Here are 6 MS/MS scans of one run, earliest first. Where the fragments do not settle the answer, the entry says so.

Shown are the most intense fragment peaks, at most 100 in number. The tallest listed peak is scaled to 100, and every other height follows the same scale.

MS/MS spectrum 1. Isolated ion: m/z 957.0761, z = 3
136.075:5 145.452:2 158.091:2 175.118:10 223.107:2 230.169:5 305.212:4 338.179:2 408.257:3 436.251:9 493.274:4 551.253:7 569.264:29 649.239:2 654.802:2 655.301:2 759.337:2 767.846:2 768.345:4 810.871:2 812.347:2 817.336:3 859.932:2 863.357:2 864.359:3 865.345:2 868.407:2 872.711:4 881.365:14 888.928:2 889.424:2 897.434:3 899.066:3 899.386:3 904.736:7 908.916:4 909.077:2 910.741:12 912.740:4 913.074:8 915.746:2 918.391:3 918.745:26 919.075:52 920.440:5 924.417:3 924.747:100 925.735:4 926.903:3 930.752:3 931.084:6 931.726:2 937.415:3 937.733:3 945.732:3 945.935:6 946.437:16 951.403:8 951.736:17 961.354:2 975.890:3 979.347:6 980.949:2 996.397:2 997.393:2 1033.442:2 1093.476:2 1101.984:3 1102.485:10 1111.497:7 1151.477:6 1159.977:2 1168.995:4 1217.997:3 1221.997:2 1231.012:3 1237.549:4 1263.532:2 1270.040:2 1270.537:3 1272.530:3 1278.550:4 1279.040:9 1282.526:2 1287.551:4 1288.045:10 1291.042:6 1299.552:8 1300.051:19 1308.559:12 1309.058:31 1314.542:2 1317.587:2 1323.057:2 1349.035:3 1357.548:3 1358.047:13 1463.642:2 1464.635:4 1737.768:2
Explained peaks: {"136.075": "imm Y", "158.091": "y1-NH3", "175.118": "y1", "305.212": "intact tag", "338.179": "y2", "408.257": "a1", "436.251": "b1", "493.274": "b2", "551.253": "y5-H2O", "569.264": "y5", "654.802": "y11-H3PO4++", "655.301": "y11-H3PO4++ isotope", "767.846": "y13-H3PO4++", "812.347": "y7", "881.365": "y14++", "920.440": "b7", "924.417": "precursor-H3PO4+++", "937.415": "b15-NH3++", "945.935": "b15++", "951.403": "precursor-NH3+++", "951.736": "precursor-NH3+++ isotope", "979.347": "y8", "996.397": "y9-H3PO4", "997.393": "y9-H3PO4 isotope", "1101.984": "b18-H3PO4++", "1237.549": "b10", "1463.642": "b12"}
Ranking:
  [+304.2071]-MGPSGGEGMEPERRDS[+79.9663]QDGSSYR (98%)
PTMs: a TMTpro tag on the N-terminus and phosphorylation on S16 | Chemical formula: C105[13C]7H179N34[15N]2O46PS2 | Backbone bonds with an ion: 11 of 22 | Organism: Homo sapiens

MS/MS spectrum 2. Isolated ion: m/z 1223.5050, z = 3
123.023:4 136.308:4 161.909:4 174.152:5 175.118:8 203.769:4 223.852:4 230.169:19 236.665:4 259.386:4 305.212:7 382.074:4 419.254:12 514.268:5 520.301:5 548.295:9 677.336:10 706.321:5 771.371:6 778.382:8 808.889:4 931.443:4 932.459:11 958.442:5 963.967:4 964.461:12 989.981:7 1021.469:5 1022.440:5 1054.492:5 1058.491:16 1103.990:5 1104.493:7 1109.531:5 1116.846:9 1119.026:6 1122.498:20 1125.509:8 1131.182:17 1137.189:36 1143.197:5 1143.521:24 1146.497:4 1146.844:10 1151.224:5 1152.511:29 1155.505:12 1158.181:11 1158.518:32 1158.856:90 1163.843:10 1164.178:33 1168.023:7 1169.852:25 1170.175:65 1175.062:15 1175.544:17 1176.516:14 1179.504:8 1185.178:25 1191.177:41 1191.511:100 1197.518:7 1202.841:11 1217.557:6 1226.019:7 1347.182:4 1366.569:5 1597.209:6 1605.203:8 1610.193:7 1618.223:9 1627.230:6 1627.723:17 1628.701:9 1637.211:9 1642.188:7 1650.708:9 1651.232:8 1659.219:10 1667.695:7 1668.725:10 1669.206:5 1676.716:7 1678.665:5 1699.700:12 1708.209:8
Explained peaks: {"175.118": "y1", "305.212": "intact tag", "419.254": "b1", "514.268": "y4-CH4SO", "520.301": "a2", "548.295": "b2", "677.336": "b3", "706.321": "y5", "771.371": "y6-CH4SO", "778.382": "b4", "963.967": "y12++", "1021.469": "y7", "1058.491": "y8-CH4SO", "1104.493": "y8-H2O", "1122.498": "y8", "1610.193": "b20++"}
Ranking:
  [+304.2071]-NEETS[+79.9663]EES[+79.9663]QEDEK[+304.2071]QDTWEQQQM[+15.9949]R (80%)

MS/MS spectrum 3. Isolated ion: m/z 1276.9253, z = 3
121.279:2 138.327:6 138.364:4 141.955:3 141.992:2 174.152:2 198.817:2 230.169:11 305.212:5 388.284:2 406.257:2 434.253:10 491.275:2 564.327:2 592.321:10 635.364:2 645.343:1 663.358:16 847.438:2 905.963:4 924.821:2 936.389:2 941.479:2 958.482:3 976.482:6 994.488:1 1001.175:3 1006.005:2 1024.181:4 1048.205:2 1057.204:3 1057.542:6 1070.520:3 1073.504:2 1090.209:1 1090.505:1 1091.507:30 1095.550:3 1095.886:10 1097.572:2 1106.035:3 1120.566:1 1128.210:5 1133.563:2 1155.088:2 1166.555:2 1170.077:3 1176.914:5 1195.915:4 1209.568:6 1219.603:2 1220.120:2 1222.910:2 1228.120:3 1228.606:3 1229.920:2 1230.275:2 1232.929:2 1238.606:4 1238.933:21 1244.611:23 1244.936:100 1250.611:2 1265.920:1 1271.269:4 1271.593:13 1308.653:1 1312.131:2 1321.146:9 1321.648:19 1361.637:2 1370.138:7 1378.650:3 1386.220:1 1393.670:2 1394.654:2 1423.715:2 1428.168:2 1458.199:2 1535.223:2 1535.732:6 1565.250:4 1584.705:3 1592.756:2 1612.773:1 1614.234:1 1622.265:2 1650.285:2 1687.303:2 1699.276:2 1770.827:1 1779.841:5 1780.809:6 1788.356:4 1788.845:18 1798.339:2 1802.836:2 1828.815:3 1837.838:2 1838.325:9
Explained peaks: {"305.212": "intact tag", "406.257": "a1", "434.253": "b1", "491.275": "b2", "564.327": "a3", "592.321": "b3", "635.364": "a4", "645.343": "b4-H2O", "663.358": "b4", "847.438": "b6", "976.482": "b7", "1073.504": "b8-NH3", "1228.120": "y17-H3PO4++", "1321.146": "y19-H3PO4++", "1321.648": "y19-H3PO4++ isotope", "1370.138": "y19++", "1393.670": "y10-H3PO4", "1592.756": "y12-H3PO4"}
Ranking:
  [+304.2071]-EGTAPSENGETK[+304.2071]AEEAQK[+304.2071]TES[+79.9663]VDNEGE (70%)
  [+304.2071]-EGTAPSENGETK[+304.2071]AEEAQK[+304.2071]T[+79.9663]ESVDNEGE (20%)
Positional isomers that this scan does not fully resolve.
Organism: Homo sapiens

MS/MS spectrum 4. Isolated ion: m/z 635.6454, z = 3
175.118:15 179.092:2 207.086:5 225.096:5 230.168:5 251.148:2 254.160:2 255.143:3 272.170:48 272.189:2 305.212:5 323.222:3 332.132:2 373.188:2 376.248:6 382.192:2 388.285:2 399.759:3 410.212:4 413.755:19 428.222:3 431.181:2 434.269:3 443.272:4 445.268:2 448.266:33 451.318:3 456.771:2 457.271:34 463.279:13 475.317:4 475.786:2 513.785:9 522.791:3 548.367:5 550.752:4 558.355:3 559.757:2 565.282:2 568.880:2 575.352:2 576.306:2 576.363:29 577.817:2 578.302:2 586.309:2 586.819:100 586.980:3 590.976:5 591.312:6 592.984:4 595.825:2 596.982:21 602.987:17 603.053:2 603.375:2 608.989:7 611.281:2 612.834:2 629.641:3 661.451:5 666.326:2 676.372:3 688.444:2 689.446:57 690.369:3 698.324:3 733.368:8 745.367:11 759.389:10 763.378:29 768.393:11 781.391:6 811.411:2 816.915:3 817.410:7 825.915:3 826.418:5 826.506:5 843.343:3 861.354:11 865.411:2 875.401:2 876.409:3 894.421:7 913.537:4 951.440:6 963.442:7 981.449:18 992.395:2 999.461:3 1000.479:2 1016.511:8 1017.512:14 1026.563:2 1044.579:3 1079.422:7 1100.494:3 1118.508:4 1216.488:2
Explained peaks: {"175.118": "y1", "207.086": "internal-HS-H2O", "225.096": "internal-HS", "251.148": "internal-LH", "254.160": "y2-H2O", "255.143": "y2-NH3", "272.170": "y2", "305.212": "intact tag", "332.132": "y5++", "376.248": "b1", "382.192": "y7-H3PO4++", "413.755": "b5++", "428.222": "y4-H3PO4", "431.181": "y7++", "445.268": "b2-H2O", "448.266": "b6-H2O++", "457.271": "b6++", "463.279": "b2", "513.785": "b7-H2O++", "522.791": "b7++", "548.367": "a3", "558.355": "b3-H2O", "559.757": "y10-H3PO4++", "565.282": "y5-H3PO4", "576.363": "b3", "602.987": "precursor-H3PO4+++", "612.834": "b9-H2O++", "629.641": "precursor-H2O+++", "661.451": "a4", "666.326": "y6-H3PO4", "689.446": "b4", "690.369": "b10++", "763.378": "y7-H3PO4", "768.393": "b12-H3PO4++", "816.915": "b13-H3PO4++", "826.506": "b5", "843.343": "y7-H2O", "861.354": "y7", "894.421": "y8-H3PO4", "913.537": "b6", "981.449": "y9-H3PO4", "992.395": "y8", "1026.563": "b7-H2O", "1044.579": "b7", "1079.422": "y9", "1118.508": "y10-H3PO4", "1216.488": "y10"}
Ranking:
  [+304.2071]-ASLLHSMPTHSS[+79.9663]PR (95%)
PTMs: a TMTpro tag on the N-terminus and phosphorylation on S12 | Chemical formula: C72[13C]7H131N22[15N]2O26PS | Backbone bonds with an ion: 11 of 13 | Organism: Homo sapiens

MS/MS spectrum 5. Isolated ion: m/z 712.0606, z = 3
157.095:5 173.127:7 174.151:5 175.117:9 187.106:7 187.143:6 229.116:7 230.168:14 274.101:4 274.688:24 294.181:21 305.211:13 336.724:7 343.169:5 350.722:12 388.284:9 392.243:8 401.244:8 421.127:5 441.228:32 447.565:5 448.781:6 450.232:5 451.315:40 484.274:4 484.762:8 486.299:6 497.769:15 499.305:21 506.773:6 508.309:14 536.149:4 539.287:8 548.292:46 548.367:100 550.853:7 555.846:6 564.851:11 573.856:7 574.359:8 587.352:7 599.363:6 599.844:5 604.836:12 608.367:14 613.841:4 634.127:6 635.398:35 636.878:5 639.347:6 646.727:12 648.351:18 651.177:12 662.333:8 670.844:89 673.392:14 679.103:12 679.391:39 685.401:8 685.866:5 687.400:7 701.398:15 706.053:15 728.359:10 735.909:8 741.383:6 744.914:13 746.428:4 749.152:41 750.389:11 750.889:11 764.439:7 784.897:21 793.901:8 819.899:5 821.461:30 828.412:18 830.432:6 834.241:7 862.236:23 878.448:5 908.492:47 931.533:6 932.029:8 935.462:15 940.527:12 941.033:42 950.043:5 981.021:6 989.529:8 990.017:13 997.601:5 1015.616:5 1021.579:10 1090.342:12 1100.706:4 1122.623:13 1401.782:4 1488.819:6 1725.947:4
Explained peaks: {"274.101": "internal-SGE", "274.688": "y2++", "294.181": "b3-H3PO4++", "305.211": "intact tag", "343.169": "b3++", "350.722": "b4-H3PO4++", "401.244": "b5-H3PO4++", "441.228": "b5-H2O++", "450.232": "b5++", "451.315": "y1", "497.769": "b6-H2O++", "506.773": "b6++", "508.309": "b7-H3PO4++", "548.292": "b7-H2O++", "548.367": "y2", "564.851": "b8-H3PO4++", "587.352": "b3-H3PO4", "604.836": "b8-H2O++", "608.367": "b9-H3PO4++", "613.841": "b8++", "635.398": "y3", "636.878": "b10-H3PO4++", "648.351": "b9-H2O++", "685.866": "b10++", "701.398": "b11-H3PO4++", "706.053": "precursor-H2O+++", "741.383": "b11-H2O++", "744.914": "b12-H3PO4++", "746.428": "y4-H2O", "750.389": "b11++", "750.889": "b11++ isotope", "764.439": "y4", "784.897": "b12-H2O++", "793.901": "b12++", "821.461": "y5", "908.492": "y6", "1015.616": "b7-H3PO4", "1021.579": "y7", "1122.623": "y8", "1401.782": "b11-H3PO4", "1488.819": "b12-H3PO4"}
Ranking:
  [+304.2071]-RGS[+79.9663]LTLTISGESPK[+304.2071] (99%)
PTMs: a TMTpro tag on the N-terminus, phosphorylation on S3 and a TMTpro tag on K14 | Chemical formula: C77[13C]14H159N20[15N]4O31P | Backbone bonds with an ion: 10 of 13 | Organism: Homo sapiens

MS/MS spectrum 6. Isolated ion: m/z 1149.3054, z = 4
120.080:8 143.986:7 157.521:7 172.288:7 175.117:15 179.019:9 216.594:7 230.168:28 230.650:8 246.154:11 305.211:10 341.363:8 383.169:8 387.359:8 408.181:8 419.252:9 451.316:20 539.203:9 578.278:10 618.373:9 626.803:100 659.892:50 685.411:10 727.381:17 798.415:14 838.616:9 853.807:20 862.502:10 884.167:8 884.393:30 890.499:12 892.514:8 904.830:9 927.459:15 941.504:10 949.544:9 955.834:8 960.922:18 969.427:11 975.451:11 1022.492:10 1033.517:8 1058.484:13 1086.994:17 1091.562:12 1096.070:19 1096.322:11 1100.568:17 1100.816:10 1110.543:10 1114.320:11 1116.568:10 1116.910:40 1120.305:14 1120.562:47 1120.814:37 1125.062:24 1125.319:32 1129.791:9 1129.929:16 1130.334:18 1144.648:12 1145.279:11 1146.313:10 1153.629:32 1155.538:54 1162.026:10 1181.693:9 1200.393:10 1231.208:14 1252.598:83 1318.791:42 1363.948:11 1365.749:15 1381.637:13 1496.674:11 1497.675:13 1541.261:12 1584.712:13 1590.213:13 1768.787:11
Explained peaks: {"175.117": "y1", "305.211": "intact tag", "419.252": "b1", "578.278": "y10++", "626.803": "y11++", "659.892": "b7-H3PO4++", "727.381": "y6", "798.415": "y7", "853.807": "b18+++", "884.393": "y16++", "892.514": "b11-H3PO4++", "927.459": "y8", "941.504": "b11++", "969.427": "y18-H3PO4++", "1033.517": "b23+++", "1058.484": "y9", "1144.648": "b15-H2O++", "1153.629": "b15++", "1155.538": "y10", "1181.693": "b17-H3PO4++", "1231.208": "b18-H3PO4++", "1252.598": "y11", "1318.791": "b7-H3PO4", "1381.637": "y12", "1496.674": "y13", "1497.675": "y13 isotope", "1541.261": "b23-NH3++"}
Ranking:
  [+304.2071]-NS[+79.9663]PVTK[+304.2071]TPPRDLPTIPGVTS[+79.9663]PSSDEPPMEASQSHLR (50%)
  [+304.2071]-NSPVTK[+304.2071]T[+79.9663]PPRDLPTIPGVTS[+79.9663]PSSDEPPMEASQSHLR (25%)
Positional isomers that this scan does not fully resolve.

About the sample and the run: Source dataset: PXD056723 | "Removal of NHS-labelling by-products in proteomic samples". Species in the dataset: Homo sapiens and Bos taurus. Conditions of this sample: strain: Expi293; material: cell line tryptic peptides; treatment: pooled quench conditions; extract: phosphopeptide enriched (Zr IMAC); pooled channels: Tris, hydroxylamine, methylamine quench. Digest: trypsin. These are HCD spectra acquired on Orbitrap Ascend.